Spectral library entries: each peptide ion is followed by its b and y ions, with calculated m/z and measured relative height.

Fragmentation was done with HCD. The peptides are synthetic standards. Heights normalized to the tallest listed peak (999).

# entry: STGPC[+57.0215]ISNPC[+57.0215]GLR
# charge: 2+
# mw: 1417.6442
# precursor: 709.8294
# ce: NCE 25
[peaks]
(615.790 999) y11++
(803.383 809) y7+
(587.279 769) y10++
(602.308 470) y5+
(716.351 210) y6+
(916.467 190) y8+
(175.119 90) y1+
(666.313 80) y12++
(1076.498 80) y9+
(1230.572 70) y11+
(817.351 60) b8+
(345.224 50) y3+
(503.192 50) b5+
(1173.550 50) y10+
(189.087 30) b2+
(538.752 30) y9++
(703.308 30) b7+
(505.255 20) y4+
(1244.540 20) b12+

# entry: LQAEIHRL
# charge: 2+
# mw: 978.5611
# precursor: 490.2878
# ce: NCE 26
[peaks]
(738.426 999) y6+
(242.150 370) b2+
(433.746 220) y7++
(424.741 180) b7++
(667.389 170) y5+
(538.346 130) y4+
(313.187 70) b3+
(369.716 70) y6++
(288.203 60) y2+
(866.484 60) y7+
(442.230 50) b4+
(692.373 20) b6+
(555.314 10) b5+

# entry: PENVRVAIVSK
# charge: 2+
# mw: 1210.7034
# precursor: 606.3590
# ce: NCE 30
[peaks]
(234.145 999) y2+
(978.573 969) b9+
(879.505 839) b8+
(440.256 400) b8++
(383.714 360) b7++
(147.113 350) y1+
(333.213 300) y3+
(766.421 300) b7+
(1065.605 300) b10+
(489.790 160) b9++
(493.311 150) y9++
(985.615 140) y9+
(227.103 110) b2+
(533.306 100) b10++
(1114.658 100) y10+
(557.833 70) y10++
(341.146 60) b3+
(446.297 60) y4+
(596.315 60) b5+
(517.334 50) y5+
(772.504 50) y7+
(871.572 50) y8+
(348.195 20) b6++
(616.403 20) y6+
(695.383 20) b6+

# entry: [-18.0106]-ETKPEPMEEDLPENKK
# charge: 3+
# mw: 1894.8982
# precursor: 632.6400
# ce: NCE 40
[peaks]
(615.346 999) y5+
(567.277 719) b5+
(389.251 280) y3+
(795.371 250) b7+
(664.330 230) b6+
(308.177 220) y5++
(1168.483 210) b10+
(438.235 150) b4+
(518.293 150) y4+
(728.430 150) y6+
(147.113 140) y1+
(275.208 110) y2+
(924.413 110) b8+
(843.457 100) y7+
(665.321 90) y11++
(341.182 70) b3+
(972.500 70) y8+
(551.275 50) y9++
(1101.542 50) y9+
(213.087 30) b2+
(1053.456 30) b9+
(332.669 20) b6++

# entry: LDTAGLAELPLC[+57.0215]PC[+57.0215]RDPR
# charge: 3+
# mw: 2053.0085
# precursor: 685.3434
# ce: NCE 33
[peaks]
(272.172 999) y2+
(827.414 120) y14++
(229.118 100) b2+
(742.361 80) y12++
(175.119 70) y1+
(330.166 50) b3+
(913.456 50) y16++
(642.321 40) y10++
(862.932 30) y15++
(970.969 30) y17++
(458.225 20) b5+
(585.779 20) y9++
(706.842 20) y11++
(798.903 20) y13++

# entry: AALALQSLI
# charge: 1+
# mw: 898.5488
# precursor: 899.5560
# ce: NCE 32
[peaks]
(327.203 999) b4+
(256.166 679) b3+
(440.287 380) b5+
(655.377 150) b7+
(568.345 100) b6+
(460.277 80) y4+
(245.186 50) y2+
(143.081 30) b2+
(332.218 30) y3+
(573.361 30) y5+
(768.461 30) b8+
(132.102 20) y1+

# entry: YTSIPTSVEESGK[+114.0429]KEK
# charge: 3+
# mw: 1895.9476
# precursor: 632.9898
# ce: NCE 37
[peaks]
(716.868 999) y12++
(1048.527 699) y8+
(790.442 519) y6+
(1234.627 440) y10+
(919.484 400) y7+
(265.118 300) b2+
(668.341 260) y11++
(1432.728 260) y12+
(617.817 250) y10++
(703.410 250) y5+
(1335.675 240) y11+
(1147.595 220) y9+
(404.250 200) y3+
(276.155 120) y2+
(524.767 110) y8++
(646.388 110) y4+
(147.113 100) y1+
(352.150 80) b3+
(574.301 70) y9++
(395.725 30) y6++
(460.246 30) y7++